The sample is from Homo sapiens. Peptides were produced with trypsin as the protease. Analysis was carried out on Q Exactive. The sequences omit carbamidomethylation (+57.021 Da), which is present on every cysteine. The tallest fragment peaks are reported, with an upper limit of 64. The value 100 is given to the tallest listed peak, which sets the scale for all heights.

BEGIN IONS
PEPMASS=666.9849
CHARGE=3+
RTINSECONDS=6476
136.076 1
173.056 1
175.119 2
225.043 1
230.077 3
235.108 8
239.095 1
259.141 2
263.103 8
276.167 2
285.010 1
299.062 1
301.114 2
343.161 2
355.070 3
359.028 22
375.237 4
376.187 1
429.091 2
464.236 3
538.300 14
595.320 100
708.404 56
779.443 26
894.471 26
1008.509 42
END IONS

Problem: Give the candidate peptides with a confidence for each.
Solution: DFINDATDVNDALGYVTR
Estimated confidence: 99%

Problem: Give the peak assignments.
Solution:
  136.076 imm(Y)
  175.119 y1+
  230.077 int. ND
  235.108 a2+
  259.141 y2-NH3+
  263.103 b2+
  276.167 y2+
  301.114 int. NDA
  343.161 int. IND
  375.237 y3+
  376.187 b3+
  538.300 y4+
  595.320 y5+
  708.404 y6+
  779.443 y7+
  894.471 y8+
  1008.509 y9+